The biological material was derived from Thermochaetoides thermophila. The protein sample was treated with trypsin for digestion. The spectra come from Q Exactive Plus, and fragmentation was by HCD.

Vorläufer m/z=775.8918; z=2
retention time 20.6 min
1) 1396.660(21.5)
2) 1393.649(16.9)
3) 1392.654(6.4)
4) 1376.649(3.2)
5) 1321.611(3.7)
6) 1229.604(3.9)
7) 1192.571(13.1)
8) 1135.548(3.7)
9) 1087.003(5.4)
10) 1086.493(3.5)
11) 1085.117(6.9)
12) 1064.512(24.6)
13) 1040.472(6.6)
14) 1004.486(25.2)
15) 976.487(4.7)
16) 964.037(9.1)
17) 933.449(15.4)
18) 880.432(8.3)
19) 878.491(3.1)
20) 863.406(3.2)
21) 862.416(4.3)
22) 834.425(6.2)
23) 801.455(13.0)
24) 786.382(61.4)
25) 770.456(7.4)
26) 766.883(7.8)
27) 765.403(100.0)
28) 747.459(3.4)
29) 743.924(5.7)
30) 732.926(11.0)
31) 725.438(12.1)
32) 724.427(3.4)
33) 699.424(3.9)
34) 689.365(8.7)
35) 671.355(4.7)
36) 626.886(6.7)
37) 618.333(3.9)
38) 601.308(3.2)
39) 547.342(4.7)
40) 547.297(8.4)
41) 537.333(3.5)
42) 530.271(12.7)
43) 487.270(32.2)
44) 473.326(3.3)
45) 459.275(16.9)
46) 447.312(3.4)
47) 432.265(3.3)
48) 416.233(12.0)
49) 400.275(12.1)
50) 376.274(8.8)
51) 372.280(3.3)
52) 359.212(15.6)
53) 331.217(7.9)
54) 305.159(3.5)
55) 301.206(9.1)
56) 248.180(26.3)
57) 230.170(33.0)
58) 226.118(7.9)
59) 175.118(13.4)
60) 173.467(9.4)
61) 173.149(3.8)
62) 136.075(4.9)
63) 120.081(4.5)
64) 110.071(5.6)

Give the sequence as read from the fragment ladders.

Charge 2+ and m/z 775.8918 put the neutral mass of the precursor at 1549.769 Da.

The y series is read from the C-terminus and starts from water plus a proton (19.018):
y1 175.118: +156.100 = R
y? 547.297: +372.179 = residues left unassigned
y? 618.333: +71.036 = A
y? 765.403: +147.070 = F
y? 880.432: +115.029 = possibly D
y? 1064.512: +184.080 = tentatively P + S, order unknown
y? 1135.548: +71.036 = A
y? 1192.571: +57.023 = G
Delta mass, final y ion to intact peptide (MH+): 358.21 = E with the terminal +229.16

b-ion series, N-terminus onward, starting at 1.007 (a proton):
b1 359.212: +358.205 = E with the terminal +229.16
b2 416.233: +57.021 = G
b3 487.270: +71.037 = A
b5 671.355: +184.085 = tentatively P + S, order unknown
b6 786.382: +115.027 = possibly D
b7 933.449: +147.067 = F
b8 1004.486: +71.037 = A
b10 1229.604: +225.118 = tentatively P + Q, order unknown
MH+ less water exceeds the last b ion by 303.16, corresponding to tentatively F + R, order unknown

Between the cleavages of b 1229.604 and y 175.118, by the precursor mass: 147.06 = F

What the steps support is (tmt)-EGA<184.085><115.027>FA<225.118>FR; they leave the rest open.

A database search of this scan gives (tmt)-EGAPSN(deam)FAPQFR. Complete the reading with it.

- PS: calculated 184.085, observed 184.085
- N(deam): calculated 115.027, observed 115.027
- PQ: calculated 225.111, observed 225.118
Total: 1549.773 Da calculated, 1549.769 Da from the precursor.

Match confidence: 99%
Assigned peaks: 175.118 y1, 547.297 y4, 618.333 y5, 765.403 y6, 880.432 y7, 1064.512 y9, 1135.548 y10, 1192.571 y11, 359.212 b1, 416.233 b2, 487.270 b3, 671.355 b5, 786.382 b6, 933.449 b7, 1004.486 b8, 1229.604 b10, 305.159 y2-NH3, 530.271 y4-NH3, 601.308 y5-NH3, 863.406 y7-NH3, 331.217 a1, 459.275 a3, 976.487 a8, 766.883 parent-H2O^2, 226.118 internal-PQ, 120.081 imm(F), 230.170 tag ion